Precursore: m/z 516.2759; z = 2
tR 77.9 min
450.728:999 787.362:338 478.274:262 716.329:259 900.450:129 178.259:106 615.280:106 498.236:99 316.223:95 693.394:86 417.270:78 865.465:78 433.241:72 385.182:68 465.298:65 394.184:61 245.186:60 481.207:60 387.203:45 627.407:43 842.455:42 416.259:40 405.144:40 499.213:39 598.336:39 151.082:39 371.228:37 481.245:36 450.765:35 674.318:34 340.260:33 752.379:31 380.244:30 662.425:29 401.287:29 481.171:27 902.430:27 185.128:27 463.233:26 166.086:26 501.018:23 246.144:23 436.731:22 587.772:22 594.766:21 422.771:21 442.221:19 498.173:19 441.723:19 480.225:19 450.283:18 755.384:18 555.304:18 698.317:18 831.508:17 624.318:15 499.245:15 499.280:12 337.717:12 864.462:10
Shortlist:
  QEM(+15.99)PLTALL (prob. 0.99)
Theoretical neutral mass: 1030.5369 Da
Precursor mass error: +0.4 ppm
Precursor neutral mass: 1030.537 Da
Residues the ladder does not order: Q1-M3, P4-L5
Annotated peaks:
245.186: y2
316.223: y3
405.144: b3
417.270: y4
615.280: b5
627.407: y6
698.317: b6-18
716.329: b6
787.362: b7
900.450: b8

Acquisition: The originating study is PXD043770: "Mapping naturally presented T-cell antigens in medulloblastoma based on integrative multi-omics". Origin (species): Homo sapiens. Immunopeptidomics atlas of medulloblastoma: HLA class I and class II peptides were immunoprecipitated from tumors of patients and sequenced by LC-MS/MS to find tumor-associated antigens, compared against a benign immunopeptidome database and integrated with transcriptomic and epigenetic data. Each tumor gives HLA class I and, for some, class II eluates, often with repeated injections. Protease: none. Instrument = Orbitrap Fusion Lumos; fragmentation = CID.